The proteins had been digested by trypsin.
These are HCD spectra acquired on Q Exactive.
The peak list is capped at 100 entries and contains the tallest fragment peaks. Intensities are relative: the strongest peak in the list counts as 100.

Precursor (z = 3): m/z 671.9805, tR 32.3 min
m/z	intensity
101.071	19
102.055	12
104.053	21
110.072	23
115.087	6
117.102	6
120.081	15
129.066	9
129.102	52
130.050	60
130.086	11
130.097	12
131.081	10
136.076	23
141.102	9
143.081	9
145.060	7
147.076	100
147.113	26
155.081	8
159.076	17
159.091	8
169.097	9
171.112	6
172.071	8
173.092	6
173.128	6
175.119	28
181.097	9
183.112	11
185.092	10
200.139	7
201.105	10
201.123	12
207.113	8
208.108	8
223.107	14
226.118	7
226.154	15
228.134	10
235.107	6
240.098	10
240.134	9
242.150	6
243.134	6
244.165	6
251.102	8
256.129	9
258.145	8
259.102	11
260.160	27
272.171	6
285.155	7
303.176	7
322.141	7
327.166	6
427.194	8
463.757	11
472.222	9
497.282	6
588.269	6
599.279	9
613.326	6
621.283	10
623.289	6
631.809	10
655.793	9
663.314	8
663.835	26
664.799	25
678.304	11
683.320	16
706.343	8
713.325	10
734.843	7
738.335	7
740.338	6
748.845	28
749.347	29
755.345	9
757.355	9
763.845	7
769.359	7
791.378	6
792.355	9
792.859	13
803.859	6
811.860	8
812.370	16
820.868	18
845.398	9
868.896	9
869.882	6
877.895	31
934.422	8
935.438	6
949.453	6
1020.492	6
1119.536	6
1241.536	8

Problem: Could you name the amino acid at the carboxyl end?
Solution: Q, that is, glutamine.

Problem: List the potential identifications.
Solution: {"MPKDERPGQSDSPASGNLQ": "99%"}

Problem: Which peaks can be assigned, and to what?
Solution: 101.071 [Imm-Q]; 102.055 [Imm-E]; 104.053 [Imm-M]; 129.066 [y1-H2O]; 130.050 [y1-NH3]; 147.076 [y1]; 201.105 [a2]; 242.150 [y2-H2O]; 243.134 [y2-NH3]; 256.129 [int. SPA]; 259.102 [int. SGN]; 260.160 [y2]; 285.155 [int. GNL]; 427.194 [int. PASGN]; 472.222 [b4]; 621.283 [b11++]; 655.793 [b12-H2O++]; 664.799 [b12++]; 713.325 [b13++]; 740.338 [b6-NH3]; 748.845 [b14++]; 749.347 [b14++ M+1]; 792.355 [b15++]; 792.859 [b15++ M+1]; 811.860 [b16-H2O++]; 820.868 [b16++]; 868.896 [b17-H2O++]; 877.895 [b17++]; 934.422 [b18++]